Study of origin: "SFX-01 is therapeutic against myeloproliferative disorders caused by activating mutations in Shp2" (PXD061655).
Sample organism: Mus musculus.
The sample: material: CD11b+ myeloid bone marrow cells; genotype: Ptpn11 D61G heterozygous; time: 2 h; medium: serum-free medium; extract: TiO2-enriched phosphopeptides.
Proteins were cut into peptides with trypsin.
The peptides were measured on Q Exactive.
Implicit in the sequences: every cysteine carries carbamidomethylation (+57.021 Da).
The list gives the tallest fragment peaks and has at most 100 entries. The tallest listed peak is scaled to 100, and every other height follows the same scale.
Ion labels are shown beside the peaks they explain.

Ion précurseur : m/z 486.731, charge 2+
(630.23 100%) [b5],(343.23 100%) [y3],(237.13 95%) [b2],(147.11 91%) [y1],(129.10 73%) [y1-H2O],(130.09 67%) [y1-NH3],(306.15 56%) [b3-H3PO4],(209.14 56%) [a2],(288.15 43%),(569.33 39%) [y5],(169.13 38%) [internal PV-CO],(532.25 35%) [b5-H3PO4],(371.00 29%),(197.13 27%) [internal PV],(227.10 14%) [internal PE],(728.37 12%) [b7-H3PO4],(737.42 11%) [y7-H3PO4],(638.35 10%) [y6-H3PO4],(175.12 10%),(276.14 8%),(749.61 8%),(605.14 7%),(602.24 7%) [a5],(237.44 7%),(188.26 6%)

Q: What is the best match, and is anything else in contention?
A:
  HVS[+79.9663]PEPVK (0.99)

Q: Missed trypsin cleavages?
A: No site was missed.

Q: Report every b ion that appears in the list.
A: b2 and b5.